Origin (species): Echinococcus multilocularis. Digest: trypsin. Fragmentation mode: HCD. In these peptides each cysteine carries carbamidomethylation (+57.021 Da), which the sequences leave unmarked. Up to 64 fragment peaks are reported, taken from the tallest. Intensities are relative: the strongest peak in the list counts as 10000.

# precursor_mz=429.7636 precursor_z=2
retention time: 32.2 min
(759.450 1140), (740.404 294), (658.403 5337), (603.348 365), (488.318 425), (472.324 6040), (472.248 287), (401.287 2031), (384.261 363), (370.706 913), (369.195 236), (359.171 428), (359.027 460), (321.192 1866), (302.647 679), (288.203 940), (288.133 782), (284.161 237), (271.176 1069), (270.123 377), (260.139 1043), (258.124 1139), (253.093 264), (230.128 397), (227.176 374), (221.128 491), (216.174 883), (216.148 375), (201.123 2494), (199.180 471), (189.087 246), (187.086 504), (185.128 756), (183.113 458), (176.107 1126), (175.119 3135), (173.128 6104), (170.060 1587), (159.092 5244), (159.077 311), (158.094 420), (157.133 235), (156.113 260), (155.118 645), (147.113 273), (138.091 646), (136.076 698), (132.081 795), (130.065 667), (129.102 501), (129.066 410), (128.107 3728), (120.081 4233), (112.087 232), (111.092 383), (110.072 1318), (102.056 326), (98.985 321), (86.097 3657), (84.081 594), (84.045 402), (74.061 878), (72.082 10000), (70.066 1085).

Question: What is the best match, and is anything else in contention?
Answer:
1. VTWAIIR - confident, 99%

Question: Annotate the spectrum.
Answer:
* 72.082 = imm V
* 74.061 = imm T
* 86.097 = imm L/I
* 112.087 = imm R-NH3
* 157.133 = int(AI-CO)
* 158.094 = y1-NH3
* 159.092 = imm W
* 173.128 = a2
* 175.119 = y1
* 183.113 = b2-H2O
* 185.128 = int(AI)
* 199.180 = int(II-CO)
* 201.123 = b2
* 227.176 = int(II)
* 230.128 = int(WA-CO)
* 258.124 = int(WA)
* 260.139 = int(TW-CO)
* 270.123 = int(TW-H2O)
* 271.176 = y2-NH3
* 288.133 = int(TW)
* 288.203 = y2
* 321.192 = y5-NH3 2+
* 359.171 = int(TWA)
* 369.195 = b3-H2O
* 384.261 = y3-NH3
* 401.287 = y3
* 472.324 = y4
* 658.403 = y5
* 759.450 = y6

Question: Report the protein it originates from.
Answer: H(+)-transporting two-sector ATPase (EmuJ_000183100, A0A087W0E8), residues 568 to 574.

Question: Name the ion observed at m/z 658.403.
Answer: The m/z 658.403 peak is y5, meaning the last 5 residues (WAIIR), charge 1+.

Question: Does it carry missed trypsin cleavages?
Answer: Missed cleavages: none.